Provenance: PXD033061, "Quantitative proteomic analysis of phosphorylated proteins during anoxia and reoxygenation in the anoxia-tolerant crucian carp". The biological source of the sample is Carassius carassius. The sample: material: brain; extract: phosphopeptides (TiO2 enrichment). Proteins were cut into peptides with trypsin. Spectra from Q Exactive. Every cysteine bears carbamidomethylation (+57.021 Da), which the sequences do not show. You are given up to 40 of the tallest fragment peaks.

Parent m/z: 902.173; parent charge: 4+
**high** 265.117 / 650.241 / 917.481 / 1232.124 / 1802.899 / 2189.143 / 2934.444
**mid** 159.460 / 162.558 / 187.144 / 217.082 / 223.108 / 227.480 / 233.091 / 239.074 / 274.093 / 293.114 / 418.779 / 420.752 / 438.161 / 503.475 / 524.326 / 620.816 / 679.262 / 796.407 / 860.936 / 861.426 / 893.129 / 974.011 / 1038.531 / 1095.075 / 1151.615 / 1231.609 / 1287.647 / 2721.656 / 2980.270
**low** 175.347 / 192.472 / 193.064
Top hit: EYYSEADASQCINQILESVNHIHQHDIVHR
Chance of being right: 90%
PTMs: only the fixed ones
Calculated mass: 3604.6753 Da
Explained intensity: 54%
Cleavages seen: 11 of 29
Stretches of unproven order: E1-Y2, Y3-E5, A6-A8, S9-Q10, N13-Q14, S18-D26, I27-R30
Ion assignments: [(524.33, "y4"), (796.41, "y13 2+"), (860.94, "y14 2+"), (917.48, "y15 2+"), (974.01, "y16 2+"), (2189.14, "y18"), (1095.08, "y18 2+"), (1151.62, "y19 2+"), (1231.61, "y20 2+"), (893.13, "y22 3+"), (2934.44, "y25"), (293.11, "b2"), (438.16, "b3-H2O"), (265.12, "a2"), (217.08, "int. SE")]